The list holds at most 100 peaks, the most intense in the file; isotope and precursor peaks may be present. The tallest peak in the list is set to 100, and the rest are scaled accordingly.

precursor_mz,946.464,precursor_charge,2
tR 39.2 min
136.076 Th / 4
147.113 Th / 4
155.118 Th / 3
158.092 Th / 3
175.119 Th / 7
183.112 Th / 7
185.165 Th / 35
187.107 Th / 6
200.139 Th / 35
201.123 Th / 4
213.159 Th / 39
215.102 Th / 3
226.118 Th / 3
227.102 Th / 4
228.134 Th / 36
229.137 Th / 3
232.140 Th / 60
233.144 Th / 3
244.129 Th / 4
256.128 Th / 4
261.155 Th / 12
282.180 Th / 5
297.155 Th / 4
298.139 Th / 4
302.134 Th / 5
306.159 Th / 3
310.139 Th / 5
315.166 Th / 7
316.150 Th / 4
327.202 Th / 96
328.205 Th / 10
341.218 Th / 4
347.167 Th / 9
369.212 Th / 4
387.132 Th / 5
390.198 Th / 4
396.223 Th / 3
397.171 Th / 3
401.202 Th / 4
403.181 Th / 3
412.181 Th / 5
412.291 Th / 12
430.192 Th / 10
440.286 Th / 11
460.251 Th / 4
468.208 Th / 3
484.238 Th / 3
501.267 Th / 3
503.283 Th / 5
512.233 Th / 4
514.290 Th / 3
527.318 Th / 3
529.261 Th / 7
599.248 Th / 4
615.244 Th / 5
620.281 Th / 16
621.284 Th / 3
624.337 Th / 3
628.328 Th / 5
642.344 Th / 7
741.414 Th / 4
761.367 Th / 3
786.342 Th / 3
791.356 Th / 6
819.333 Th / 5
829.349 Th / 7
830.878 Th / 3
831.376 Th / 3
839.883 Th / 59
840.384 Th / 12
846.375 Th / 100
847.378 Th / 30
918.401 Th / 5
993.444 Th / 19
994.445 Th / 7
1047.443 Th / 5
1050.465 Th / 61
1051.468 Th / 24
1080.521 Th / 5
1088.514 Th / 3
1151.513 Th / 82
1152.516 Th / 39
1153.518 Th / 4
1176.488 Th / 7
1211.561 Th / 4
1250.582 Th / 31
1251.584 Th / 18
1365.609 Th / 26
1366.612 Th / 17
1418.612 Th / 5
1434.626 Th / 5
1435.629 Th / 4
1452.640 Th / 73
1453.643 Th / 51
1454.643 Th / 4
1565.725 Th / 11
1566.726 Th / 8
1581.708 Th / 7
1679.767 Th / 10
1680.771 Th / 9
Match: VINISDVTGFPEC[+57.0215]LDGR (0.99)
Modified residues: carbamidomethylation on C13
Formula: C81H130N22O28S
Theoretical neutral mass: 1890.9146 Da
Bonds covered: 14 of 16
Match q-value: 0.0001
Protein's organism: Acetivibrio thermocellus
Observed mass: 1890.913 Da
Order taken from the database: V1-I2, P11-E12
Ion assignments: 175.12 = y1; 232.14 = y2; 347.17 = y3; 460.25 = y4; 620.28 = y5; 846.38 = y7; 993.44 = y8; 1050.47 = y9; 1151.51 = y10; 1250.58 = y11; 1365.61 = y12; 1452.64 = y13; 1565.73 = y14; 1679.77 = y15; 213.16 = b2; 327.20 = b3; 440.29 = b4; 527.32 = b5; 642.34 = b6; 741.41 = b7; 158.09 = y1-NH3; 829.35 = y7-NH3; 1434.63 = y13-H2O; 624.34 = b6-H2O; 185.17 = a2; 412.29 = a4; 183.11 = internal IS-H2O; 200.14 = internal IN-CO; 201.12 = internal IS; 227.10 = internal PE; 228.13 = internal IN; 297.16 = internal NIS-H2O; 298.14 = internal ISD-H2O; 302.13 = internal SDV; 315.17 = internal NIS; 316.15 = internal ISD; 341.22 = internal INI; 387.13 = internal PEC[+57.0215]; 403.18 = internal SDVT; 430.19 = internal NISD; 615.24 = internal PEC[+57.0215]LD; 229.14 = internal IN M+1; 233.14 = y2 M+1; 328.21 = b3 M+1; 621.28 = y5 M+1; 847.38 = y7 M+1; 994.45 = y8 M+1; 1051.47 = y9 M+1; 1152.52 = y10 M+1; 1153.52 = y10 M+2; 1251.58 = y11 M+1; 1366.61 = y12 M+1; 1435.63 = y13-H2O M+1; 1453.64 = y13 M+1; 1454.64 = y13 M+2; 1566.73 = y14 M+1; 1680.77 = y15 M+1
Likely interfering peptide: DVPPDSAMGYVEELENK/2 at m/z 946.93, with 147.11 = y1; 215.10 = b2; 261.16 = y2; 390.20 = y3; 503.28 = y4; 761.37 = y6; 1080.52 = y9; 1211.56 = y10; 1581.71 = y14

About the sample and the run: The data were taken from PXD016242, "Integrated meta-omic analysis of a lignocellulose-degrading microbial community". Recorded for this sample: organism: SEM1b microbial consortium (Ruminiclostridium thermocellum, Coprothermobacter proteolyticus, Methanothermobacter thermautotrophicus and others); material: cells from culture; medium: spruce cellulose medium; time: 18 h. Peptides were produced with trypsin as the protease. The instrument in this experiment was Q Exactive; ions were fragmented by HCD.